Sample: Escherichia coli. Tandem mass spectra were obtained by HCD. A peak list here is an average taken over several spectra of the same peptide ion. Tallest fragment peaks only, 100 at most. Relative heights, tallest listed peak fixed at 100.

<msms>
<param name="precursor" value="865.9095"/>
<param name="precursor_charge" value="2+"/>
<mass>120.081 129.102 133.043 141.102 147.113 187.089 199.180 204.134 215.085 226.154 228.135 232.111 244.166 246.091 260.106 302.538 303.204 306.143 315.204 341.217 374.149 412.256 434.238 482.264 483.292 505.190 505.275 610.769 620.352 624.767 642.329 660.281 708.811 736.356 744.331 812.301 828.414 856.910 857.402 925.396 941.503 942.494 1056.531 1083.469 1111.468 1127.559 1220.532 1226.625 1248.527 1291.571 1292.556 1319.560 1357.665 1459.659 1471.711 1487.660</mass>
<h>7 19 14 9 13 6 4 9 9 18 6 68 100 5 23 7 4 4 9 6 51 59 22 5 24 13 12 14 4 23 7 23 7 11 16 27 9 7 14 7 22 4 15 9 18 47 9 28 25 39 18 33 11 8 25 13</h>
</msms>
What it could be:
1) C(+57.02)VNMVADLWHAPAPK with a sodium ion in place of a proton (+21.982 Da) (unlocalised) - 99%
Fragment ions:
129.10,y1-H2O
133.04,a1
147.11,y1
226.15,y2-H2O
232.11,a2
244.17,y2
246.09,NM internal
260.11,b2
315.20,y3
374.15,b3
412.26,y4
483.29,y5
505.19,b4
620.35,y6
624.77,b10++
660.28,b11++
708.81,b12++
736.36,y13++
744.33,b13++
812.30,b7
856.91,prec-H2O++
857.40,prec-NH3++
925.40,b8
1056.53,y9
1083.47,a9
1111.47,b9
1127.56,y10
1220.53,a10
1226.63,y11
1248.53,b10
1291.57,a11
1292.56,a11 isotope
1319.56,b11
1357.67,y12
1459.66,a13
1471.71,y13
1487.66,b13